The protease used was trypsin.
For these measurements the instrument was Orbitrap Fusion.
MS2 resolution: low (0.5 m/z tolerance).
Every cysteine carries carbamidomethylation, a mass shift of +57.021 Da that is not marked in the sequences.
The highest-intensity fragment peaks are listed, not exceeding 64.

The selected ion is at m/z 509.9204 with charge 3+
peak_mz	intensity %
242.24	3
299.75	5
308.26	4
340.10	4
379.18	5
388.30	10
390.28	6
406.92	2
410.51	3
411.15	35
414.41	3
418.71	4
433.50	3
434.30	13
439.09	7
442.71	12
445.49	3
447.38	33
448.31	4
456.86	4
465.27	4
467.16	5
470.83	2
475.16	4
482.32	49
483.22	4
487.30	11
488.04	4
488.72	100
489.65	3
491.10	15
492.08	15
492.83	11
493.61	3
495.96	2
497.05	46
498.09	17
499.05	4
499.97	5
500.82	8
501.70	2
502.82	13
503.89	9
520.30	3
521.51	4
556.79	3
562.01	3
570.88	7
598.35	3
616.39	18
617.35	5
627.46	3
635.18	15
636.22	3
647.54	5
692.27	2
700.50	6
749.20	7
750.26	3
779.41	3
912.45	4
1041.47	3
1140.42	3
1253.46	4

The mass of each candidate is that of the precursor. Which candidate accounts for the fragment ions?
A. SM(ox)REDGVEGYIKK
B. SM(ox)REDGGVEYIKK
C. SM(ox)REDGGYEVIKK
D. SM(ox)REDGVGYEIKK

C

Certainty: near certain, 99%
Annotation:
ion	m/z
y8++	447.38
y5+	616.39
a4+	492.08
b5+	635.18
y4+	487.30
y3+	388.30
b10++	570.88
b7+	749.20
y6++	390.28
y5+ isotope	617.35
b8++	456.86
b11+	1253.46
y7++	418.71
b5+ isotope	636.22
y5-H2O+	598.35
b7+ isotope	750.26
b10+	1140.42
b9+	1041.47
y6+	779.41
b11++	627.46
b4+	520.30
b6+	692.27